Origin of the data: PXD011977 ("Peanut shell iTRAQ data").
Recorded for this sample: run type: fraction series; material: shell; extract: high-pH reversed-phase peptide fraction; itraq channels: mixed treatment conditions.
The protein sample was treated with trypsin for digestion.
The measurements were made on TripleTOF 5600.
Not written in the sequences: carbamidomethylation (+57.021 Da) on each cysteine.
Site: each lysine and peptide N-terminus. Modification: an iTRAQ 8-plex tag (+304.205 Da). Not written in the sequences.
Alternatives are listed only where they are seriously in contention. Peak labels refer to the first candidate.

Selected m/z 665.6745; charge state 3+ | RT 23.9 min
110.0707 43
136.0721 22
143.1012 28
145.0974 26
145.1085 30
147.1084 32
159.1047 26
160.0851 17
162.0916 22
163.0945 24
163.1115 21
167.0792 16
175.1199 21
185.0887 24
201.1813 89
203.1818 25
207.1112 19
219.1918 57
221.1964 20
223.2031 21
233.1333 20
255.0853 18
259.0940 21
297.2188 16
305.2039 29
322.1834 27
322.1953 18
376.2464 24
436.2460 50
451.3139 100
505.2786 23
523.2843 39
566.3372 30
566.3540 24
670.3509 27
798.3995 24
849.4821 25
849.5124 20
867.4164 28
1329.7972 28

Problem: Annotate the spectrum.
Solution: 451.31 y1 +K; 566.34 y2 +D; 849.51 y5 +PSV; 436.25 b1 +M; 523.28 b2 +S; 670.35 b3 +F; 798.40 b4 +Q; 505.28 b2-18; 867.42 b5-18

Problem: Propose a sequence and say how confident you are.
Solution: MSFQSFNPSVDK
Match confidence: confident, 99%
Runners-up: nothing close